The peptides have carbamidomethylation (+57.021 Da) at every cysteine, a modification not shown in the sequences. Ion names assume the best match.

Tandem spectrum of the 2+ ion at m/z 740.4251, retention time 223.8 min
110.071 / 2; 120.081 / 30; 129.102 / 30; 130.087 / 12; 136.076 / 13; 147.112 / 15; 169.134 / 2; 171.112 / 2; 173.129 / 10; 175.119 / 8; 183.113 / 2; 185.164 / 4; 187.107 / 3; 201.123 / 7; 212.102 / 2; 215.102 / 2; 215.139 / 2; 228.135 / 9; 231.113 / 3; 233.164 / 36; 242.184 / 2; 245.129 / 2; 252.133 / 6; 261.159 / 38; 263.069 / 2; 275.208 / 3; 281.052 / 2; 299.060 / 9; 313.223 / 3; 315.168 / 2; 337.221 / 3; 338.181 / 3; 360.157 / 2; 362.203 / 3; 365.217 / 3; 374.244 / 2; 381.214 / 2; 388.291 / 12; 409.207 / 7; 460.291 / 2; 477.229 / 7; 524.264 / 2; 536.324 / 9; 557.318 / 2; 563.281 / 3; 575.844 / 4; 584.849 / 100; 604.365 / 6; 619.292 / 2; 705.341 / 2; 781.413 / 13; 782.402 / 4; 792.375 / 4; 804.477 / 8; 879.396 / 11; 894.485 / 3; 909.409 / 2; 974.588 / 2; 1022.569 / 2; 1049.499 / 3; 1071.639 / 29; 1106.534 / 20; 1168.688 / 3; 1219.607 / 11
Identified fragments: 147.11 -> y1; 275.21 -> y2; 388.29 -> y3; 604.37 -> y5; 804.48 -> y7; 974.59 -> y9; 1071.64 -> y10; 536.32 -> y10++; 1168.69 -> y11; 584.85 -> y11++; 409.21 -> b4; 563.28 -> b6; 129.10 -> y1-H2O; 130.09 -> y1-NH3; 575.84 -> y11-H2O++; 381.21 -> a4; 252.13 -> internal PPG; 365.22 -> internal LPPG
Top hit: [-17.0265]-QSLPPGLTVTDIKK - 99%
Mods: cyclisation to pyroglutamate on the N-terminus
Cleavages seen: 9 of 13
Protein match: Large ribosomal subunit protein eL38 (TRIADDRAFT_63143, B3S9I1)
Residues: 58-71

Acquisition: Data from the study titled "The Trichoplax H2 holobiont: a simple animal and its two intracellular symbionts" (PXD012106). Sample organism: Trichoplax sp. H2. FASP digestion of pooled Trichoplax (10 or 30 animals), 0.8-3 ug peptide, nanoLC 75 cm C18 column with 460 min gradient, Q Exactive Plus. The sample: material: whole animals. Proteolytic enzyme: trypsin. Fragmentation = HCD.